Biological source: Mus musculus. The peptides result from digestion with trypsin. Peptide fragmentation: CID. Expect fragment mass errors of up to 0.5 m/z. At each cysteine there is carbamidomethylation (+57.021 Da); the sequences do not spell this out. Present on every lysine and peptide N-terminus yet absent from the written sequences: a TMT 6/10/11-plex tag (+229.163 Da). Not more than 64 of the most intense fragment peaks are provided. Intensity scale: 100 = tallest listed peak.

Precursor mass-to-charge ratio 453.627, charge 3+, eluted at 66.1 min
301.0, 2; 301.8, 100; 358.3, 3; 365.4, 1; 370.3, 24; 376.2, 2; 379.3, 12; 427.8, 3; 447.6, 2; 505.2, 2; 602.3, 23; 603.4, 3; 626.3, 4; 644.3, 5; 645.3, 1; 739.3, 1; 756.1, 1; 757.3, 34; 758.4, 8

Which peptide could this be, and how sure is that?
TLLSLPEK
Probability correct: 99%

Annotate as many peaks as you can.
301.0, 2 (n/a); 301.8, 100 (y3++); 358.3, 3 (n/a); 365.4, 1 (n/a); 370.3, 24 (b5-H2O++); 376.2, 2 (y1); 379.3, 12 (b5++); 427.8, 3 (b6++); 447.6, 2 (n/a); 505.2, 2 (y2); 602.3, 23 (y3); 603.4, 3 (y3 13C); 626.3, 4 (b4-H2O); 644.3, 5 (b4); 645.3, 1 (b4 13C); 739.3, 1 (n/a); 756.1, 1 (n/a); 757.3, 34 (b5); 758.4, 8 (b5 13C)

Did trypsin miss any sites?
None present.

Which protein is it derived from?
Cell cycle and apoptosis regulator protein 2 (Ccar2, Q8VDP4), residues 558 to 565.